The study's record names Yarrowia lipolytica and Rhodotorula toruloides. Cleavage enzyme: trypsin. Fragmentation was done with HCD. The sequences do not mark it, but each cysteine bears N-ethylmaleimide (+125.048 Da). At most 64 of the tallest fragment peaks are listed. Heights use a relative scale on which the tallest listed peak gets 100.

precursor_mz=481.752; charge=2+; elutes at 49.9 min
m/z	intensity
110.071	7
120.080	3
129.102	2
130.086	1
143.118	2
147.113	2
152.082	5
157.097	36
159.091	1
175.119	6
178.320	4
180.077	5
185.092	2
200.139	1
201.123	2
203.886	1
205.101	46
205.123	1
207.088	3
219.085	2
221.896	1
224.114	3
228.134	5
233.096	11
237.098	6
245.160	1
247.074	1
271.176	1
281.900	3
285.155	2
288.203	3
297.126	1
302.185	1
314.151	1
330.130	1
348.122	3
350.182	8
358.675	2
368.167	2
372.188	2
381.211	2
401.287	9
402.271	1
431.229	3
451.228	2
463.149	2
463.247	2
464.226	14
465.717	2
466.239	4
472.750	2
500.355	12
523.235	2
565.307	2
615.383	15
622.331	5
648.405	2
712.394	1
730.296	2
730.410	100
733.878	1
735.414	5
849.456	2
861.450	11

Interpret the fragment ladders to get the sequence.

Precursor: m/z 481.752; charge: 2+; neutral mass: 961.489 Da.

y ladder as read from the C-terminus, with water plus a proton (19.018) as the base:
y1 175.119: +156.101 = R
y2 288.203: +113.084 = L/I
y3 401.287: +113.084 = L/I
y4 500.355: +99.068 = V
y5 615.383: +115.028 = D
y6 730.410: +115.027 = D
y7 861.450: +131.040 = M
Difference between MH+ and the last y ion: 101.05 = T

Beginning at a proton (1.007), read the b ions from the N-terminus:
b2 233.096: +232.089 = a gap (could be M + T, in either order)
b3 348.122: +115.026 = D
b4 463.149: +115.027 = D

The peptide in the match is TMDDVILR, at 961.490 Da by calculation. Note that the steps do not separate L from I.

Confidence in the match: 99%
Labelled peaks: 175.12 = y1, 205.10 = a2, 233.10 = b2, 247.07 = MD internal, 271.18 = y2-NH3, 288.20 = y2, 330.13 = DDV internal, 348.12 = b3, 401.29 = y3, 431.23 = y7^2, 463.15 = b4, 472.75 = precursor-H2O^2, 500.36 = y4, 615.38 = y5, 712.39 = y6-H2O, 730.41 = y6, 861.45 = y7